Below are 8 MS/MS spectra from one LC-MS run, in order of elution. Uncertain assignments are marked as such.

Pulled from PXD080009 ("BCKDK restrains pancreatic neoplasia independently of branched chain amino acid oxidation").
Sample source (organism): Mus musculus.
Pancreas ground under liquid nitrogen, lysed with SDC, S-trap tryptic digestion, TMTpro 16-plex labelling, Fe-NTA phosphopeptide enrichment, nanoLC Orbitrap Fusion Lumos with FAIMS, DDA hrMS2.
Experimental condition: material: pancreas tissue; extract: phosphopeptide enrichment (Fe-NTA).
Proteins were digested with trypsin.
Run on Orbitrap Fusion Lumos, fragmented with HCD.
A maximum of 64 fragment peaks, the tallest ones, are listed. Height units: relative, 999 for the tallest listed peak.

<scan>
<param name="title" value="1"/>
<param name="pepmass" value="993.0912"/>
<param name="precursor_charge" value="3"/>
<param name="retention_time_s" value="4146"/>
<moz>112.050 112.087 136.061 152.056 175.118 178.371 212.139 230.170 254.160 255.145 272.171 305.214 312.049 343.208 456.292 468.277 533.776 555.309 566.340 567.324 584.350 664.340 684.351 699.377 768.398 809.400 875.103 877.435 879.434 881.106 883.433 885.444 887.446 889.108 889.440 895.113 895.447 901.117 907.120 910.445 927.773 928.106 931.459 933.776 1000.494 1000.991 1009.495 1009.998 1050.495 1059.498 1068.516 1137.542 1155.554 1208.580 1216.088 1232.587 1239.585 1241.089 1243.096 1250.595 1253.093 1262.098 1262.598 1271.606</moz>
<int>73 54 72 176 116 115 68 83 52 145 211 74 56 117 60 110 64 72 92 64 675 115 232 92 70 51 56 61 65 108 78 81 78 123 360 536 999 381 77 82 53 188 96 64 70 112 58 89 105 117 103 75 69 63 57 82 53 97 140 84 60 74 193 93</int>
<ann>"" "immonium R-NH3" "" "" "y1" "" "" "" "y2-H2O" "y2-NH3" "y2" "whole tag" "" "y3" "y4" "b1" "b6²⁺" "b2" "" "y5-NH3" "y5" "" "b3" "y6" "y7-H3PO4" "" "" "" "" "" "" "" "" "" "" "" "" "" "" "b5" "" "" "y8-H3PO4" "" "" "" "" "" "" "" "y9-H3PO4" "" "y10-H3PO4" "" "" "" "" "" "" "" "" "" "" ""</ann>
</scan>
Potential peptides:
1. [TMTpro]-YSEPERPS[Phospho]S[Phospho]RASHYS[Phospho]DQLAPR (0.60)
2. [TMTpro]-YSEPERPSS[Phospho]RAS[Phospho]HYS[Phospho]DQLAPR (0.20)
3. [TMTpro]-YSEPERPS[Phospho]SRAS[Phospho]HYS[Phospho]DQLAPR (0.15)
Source protein: Protein transport protein Sec16A (Sec16a, E9QAT4)

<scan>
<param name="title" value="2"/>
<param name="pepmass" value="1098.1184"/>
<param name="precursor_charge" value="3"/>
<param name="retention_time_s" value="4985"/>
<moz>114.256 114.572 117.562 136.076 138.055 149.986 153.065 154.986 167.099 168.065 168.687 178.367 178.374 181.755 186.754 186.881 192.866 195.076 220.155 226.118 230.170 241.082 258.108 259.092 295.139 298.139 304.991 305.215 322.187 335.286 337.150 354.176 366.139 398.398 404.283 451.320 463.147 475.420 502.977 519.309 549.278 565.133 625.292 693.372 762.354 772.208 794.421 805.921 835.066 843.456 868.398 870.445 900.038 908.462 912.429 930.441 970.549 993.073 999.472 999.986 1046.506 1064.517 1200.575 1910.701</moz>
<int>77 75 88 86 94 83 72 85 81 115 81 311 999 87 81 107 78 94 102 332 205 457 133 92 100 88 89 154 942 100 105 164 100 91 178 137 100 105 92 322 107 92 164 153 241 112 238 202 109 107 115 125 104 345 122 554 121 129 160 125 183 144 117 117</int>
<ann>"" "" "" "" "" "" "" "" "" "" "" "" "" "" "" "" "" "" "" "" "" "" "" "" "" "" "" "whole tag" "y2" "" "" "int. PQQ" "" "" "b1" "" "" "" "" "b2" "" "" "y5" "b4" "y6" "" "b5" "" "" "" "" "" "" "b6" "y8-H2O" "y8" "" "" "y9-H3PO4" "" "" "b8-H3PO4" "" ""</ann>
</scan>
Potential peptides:
1. [TMTpro]-VDSSTNSS[Phospho]PS[Phospho]PQQSESLS[Phospho]PAHTSDFR (0.65)
2. [TMTpro]-VDSSTNS[Phospho]SPS[Phospho]PQQSESLS[Phospho]PAHTSDFR (0.20)
3. other (0.15)
Source protein: B-cell CLL/lymphoma 7 protein family member B (Bcl7b, Q921K9)

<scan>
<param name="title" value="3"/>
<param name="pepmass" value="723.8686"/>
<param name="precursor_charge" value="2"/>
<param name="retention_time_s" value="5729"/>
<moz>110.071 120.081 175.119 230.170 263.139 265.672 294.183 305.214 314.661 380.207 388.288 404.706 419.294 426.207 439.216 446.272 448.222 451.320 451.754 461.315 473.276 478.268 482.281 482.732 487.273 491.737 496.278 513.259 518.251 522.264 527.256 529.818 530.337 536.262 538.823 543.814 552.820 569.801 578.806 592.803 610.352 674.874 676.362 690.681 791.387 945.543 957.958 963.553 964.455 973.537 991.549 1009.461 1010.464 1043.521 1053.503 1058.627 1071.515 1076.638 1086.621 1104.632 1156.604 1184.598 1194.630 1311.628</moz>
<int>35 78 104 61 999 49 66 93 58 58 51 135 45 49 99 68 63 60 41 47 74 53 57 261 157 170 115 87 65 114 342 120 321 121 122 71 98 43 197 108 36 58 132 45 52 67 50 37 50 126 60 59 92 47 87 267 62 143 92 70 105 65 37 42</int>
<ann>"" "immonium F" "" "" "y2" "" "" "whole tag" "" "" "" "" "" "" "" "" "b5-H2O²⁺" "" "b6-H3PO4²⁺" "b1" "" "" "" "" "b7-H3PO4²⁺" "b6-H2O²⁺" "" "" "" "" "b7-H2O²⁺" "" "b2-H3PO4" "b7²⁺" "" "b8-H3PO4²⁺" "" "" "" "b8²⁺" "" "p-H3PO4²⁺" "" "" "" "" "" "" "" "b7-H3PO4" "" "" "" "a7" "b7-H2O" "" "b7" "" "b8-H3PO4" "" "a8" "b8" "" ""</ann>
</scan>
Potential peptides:
1. [TMTpro]-RS[Phospho]PTSSAIPF (0.95)
Mods: a TMTpro tag on the N-terminus and phosphorylation on S2; Backbone bonds with an ion: 3 of 9; Source protein: Microtubule-associated tumor suppressor 1 homolog (Mtus1, Q5HZI1)

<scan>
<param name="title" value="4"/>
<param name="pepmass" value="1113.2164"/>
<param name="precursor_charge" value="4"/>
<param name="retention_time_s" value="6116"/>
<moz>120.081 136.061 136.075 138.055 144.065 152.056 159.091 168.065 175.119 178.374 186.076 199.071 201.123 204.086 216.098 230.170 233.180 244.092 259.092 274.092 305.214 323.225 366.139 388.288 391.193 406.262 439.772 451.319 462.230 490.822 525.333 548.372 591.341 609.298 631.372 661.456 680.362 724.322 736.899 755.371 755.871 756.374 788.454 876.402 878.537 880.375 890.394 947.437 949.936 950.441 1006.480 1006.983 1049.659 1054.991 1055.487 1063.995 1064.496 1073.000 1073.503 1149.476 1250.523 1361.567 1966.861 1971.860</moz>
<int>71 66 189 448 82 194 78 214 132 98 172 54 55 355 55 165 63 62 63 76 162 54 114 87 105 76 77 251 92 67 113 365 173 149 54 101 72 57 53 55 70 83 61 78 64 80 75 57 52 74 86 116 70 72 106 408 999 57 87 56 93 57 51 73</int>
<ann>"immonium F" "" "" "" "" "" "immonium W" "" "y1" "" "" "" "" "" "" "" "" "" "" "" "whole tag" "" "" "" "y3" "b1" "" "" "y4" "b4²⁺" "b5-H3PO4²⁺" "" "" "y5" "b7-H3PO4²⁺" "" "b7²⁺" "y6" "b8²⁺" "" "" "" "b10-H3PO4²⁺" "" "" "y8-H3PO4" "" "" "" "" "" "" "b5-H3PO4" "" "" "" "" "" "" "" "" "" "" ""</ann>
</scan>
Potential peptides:
1. [TMTpro]-TAAK[TMTpro]S[Phospho]PDLSNQNSDQANEEWETAS[Phospho]ES[Phospho]SDFASER (0.20)
2. [TMTpro]-TAAK[TMTpro]S[Phospho]PDLSNQNSDQANEEWETAS[Phospho]ESS[Phospho]DFASER (0.15)
3. [TMTpro]-TAAK[TMTpro]S[Phospho]PDLSNQNS[Phospho]DQANEEWETASES[Phospho]SDFASER (0.15)
4. [TMTpro]-TAAK[TMTpro]S[Phospho]PDLSNQNSDQANEEWET[Phospho]ASES[Phospho]SDFASER (0.10)
5. other (0.40)

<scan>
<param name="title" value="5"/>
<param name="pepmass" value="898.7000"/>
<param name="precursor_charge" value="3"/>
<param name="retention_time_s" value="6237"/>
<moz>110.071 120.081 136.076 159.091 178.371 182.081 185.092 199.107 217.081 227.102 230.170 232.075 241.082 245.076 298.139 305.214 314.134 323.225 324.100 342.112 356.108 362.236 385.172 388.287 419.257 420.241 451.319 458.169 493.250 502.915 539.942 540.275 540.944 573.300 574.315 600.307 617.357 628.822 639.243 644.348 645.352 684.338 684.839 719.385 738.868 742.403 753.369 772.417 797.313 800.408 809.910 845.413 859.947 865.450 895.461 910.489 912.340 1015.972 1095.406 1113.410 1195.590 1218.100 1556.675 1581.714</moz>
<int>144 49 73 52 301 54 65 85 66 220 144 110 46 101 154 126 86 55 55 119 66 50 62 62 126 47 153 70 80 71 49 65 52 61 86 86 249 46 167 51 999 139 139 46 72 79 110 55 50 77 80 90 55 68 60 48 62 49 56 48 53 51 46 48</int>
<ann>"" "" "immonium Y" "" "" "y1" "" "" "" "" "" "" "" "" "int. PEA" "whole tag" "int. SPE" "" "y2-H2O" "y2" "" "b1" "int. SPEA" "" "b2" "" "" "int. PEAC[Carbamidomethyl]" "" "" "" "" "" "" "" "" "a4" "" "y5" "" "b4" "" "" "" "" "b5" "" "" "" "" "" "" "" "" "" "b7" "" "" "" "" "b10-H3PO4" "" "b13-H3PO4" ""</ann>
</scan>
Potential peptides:
1. [TMTpro]-GGPEPPAS[Phospho]SEMDDNSLSPEAC[Carbamidomethyl]Y (0.30)
2. [TMTpro]-GGPEPPASS[Phospho]EMDDNSLSPEAC[Carbamidomethyl]Y (0.25)
3. [TMTpro]-GGPEPPASSEMDDNSLS[Phospho]PEAC[Carbamidomethyl]Y (0.20)
4. [TMTpro]-GGPEPPASSEMDDNS[Phospho]LSPEAC[Carbamidomethyl]Y (0.10)
Source protein: Fibrillin-1 (Fbn1, Q61554)

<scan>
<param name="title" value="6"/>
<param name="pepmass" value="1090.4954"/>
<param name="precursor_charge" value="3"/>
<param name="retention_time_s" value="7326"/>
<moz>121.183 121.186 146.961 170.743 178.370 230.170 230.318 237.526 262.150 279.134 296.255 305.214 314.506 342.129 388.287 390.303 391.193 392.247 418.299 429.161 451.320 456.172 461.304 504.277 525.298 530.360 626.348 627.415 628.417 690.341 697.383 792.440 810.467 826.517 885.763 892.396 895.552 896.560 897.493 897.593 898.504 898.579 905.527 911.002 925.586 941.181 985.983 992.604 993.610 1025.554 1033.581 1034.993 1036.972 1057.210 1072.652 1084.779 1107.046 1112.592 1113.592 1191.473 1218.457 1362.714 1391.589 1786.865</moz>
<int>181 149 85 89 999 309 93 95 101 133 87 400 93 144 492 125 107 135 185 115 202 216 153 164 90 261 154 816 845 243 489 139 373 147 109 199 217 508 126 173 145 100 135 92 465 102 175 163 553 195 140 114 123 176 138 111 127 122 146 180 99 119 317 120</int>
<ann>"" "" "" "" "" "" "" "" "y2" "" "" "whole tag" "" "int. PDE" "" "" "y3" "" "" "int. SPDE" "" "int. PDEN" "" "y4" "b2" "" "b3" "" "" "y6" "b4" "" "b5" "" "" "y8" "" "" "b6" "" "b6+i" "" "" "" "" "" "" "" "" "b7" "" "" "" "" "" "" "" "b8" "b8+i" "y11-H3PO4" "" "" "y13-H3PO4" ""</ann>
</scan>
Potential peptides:
1. [TMTpro]-GYTALSQSPDENLVSLDS[Phospho]DSDGELESR selected as M+1 (0.90)
2. [TMTpro]-GYTALSQSPDENLVS[Phospho]LDSDSDGELESR selected as M+1 (0.05)
Mods: a TMTpro tag on the N-terminus and phosphorylation on S18; Backbone bonds with an ion: 12 of 26; Source protein: Protein FAM219B (Fam219b, Q14DQ1)

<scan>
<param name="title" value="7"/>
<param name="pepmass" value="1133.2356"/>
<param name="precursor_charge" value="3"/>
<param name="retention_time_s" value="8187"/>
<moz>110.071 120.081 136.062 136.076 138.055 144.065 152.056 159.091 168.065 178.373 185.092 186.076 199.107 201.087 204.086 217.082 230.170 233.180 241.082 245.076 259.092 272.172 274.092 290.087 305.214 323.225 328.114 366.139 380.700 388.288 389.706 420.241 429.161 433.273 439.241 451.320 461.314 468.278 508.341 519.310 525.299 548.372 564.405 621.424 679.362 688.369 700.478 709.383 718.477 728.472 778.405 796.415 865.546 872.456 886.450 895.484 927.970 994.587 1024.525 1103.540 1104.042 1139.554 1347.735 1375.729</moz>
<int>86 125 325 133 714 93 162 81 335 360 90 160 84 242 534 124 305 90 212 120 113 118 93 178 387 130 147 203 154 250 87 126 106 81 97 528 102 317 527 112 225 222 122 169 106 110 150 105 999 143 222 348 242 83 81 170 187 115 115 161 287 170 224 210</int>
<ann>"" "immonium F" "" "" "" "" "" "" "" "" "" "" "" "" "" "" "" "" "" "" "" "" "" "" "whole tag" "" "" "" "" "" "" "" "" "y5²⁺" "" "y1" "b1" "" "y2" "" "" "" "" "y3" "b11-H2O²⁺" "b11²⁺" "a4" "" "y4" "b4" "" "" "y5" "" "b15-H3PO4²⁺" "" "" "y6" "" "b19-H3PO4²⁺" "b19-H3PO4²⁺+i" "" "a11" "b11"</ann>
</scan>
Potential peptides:
1. [TMTpro]-RPAVPSSMASSPS[Phospho]TETFADVEFPLGK[TMTpro] selected as M+1 (0.45)
2. [TMTpro]-RPAVPSSMASSPST[Phospho]ETFADVEFPLGK[TMTpro] selected as M+1 (0.20)
3. [TMTpro]-RPAVPSSMASS[Phospho]PSTETFADVEFPLGK[TMTpro] selected as M+1 (0.15)
4. other (0.20)

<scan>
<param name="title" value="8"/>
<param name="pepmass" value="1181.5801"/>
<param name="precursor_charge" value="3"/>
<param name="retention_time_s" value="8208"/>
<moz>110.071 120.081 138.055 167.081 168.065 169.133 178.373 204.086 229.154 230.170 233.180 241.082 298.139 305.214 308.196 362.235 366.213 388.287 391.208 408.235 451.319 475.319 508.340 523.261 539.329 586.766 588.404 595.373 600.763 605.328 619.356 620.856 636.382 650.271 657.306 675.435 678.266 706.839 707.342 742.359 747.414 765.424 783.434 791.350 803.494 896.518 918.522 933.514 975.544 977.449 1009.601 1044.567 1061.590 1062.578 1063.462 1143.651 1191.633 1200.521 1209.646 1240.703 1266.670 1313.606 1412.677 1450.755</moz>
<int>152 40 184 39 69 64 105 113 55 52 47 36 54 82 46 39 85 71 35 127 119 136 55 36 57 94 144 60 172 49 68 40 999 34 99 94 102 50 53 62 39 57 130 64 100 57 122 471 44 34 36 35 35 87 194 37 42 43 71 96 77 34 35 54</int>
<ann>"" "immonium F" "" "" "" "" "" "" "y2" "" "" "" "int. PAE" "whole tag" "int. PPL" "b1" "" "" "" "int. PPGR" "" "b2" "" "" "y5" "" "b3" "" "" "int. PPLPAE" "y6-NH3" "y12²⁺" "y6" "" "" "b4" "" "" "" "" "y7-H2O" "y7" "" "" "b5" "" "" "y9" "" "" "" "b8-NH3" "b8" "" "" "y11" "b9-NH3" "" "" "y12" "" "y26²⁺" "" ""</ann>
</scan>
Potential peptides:
1. [TMTpro]-GLLSQNGSFGPSPVSGGEC[Carbamidomethyl]S[Phospho]PPLPAEPPGRPL (0.50)
2. [TMTpro]-GLLSQNGSFGPS[Phospho]PVSGGEC[Carbamidomethyl]SPPLPAEPPGRPL (0.30)
3. [TMTpro]-GLLSQNGSFGPSPVS[Phospho]GGEC[Carbamidomethyl]SPPLPAEPPGRPL (0.10)
Source protein: Transport and Golgi organization protein 1 homolog (Mia3, Q8BI84)